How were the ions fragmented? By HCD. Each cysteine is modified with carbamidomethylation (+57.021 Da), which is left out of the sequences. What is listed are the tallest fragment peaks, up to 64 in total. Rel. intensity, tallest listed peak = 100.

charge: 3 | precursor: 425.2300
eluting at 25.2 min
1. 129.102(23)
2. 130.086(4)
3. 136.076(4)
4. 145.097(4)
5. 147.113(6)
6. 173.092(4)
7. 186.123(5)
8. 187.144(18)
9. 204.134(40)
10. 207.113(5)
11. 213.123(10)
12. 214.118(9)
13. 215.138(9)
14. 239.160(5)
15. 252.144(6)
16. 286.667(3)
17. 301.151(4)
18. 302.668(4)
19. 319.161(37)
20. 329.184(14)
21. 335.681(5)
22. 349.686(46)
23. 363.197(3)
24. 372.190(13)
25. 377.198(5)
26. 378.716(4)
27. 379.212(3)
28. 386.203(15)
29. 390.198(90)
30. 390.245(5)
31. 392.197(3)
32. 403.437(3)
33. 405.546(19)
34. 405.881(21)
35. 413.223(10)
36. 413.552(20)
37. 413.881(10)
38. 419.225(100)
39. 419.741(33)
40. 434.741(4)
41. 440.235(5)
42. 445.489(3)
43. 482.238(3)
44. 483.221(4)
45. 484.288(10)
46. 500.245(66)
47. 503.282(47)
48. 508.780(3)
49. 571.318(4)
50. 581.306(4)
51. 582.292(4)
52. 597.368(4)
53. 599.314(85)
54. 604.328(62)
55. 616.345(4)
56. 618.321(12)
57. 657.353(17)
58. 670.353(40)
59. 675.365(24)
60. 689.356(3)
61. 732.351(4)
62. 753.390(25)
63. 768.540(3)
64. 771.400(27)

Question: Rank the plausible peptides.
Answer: KGQGEVATIAN(deam)GK
ID confidence: confident

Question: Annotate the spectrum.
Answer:
147.113 y1
204.134 y2
319.161 y3
390.198 y4
503.282 y5
252.144 y5^2
604.328 y6
302.668 y6^2
675.365 y7
186.123 b2
500.245 b5
599.314 b6
670.353 b7
335.681 b7^2
771.400 b8
386.203 b8^2
129.102 y1-H2O
130.086 y1-NH3
301.151 y3-H2O
372.190 y4-H2O
657.353 y7-H2O
329.184 y7-H2O^2
378.716 y8-H2O^2
379.212 y8-NH3^2
482.238 b5-H2O
483.221 b5-NH3
581.306 b6-H2O
582.292 b6-NH3
753.390 b8-H2O
377.198 b8-H2O^2
571.318 a6
419.225 parent-H2O^3
145.097 AT-CO internal
173.092 AT internal
187.144 TI-CO internal
215.138 TI internal

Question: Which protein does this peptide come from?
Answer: C-Jun-amino-terminal kinase-interacting protein 3 (MAPK8IP3, Q9UPT6), residues 873 to 885.

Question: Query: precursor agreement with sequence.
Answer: With a calculated m/z of 425.2297, the error comes to +0.6 ppm.

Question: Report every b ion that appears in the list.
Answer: b2, b5, b6, b7 and b8.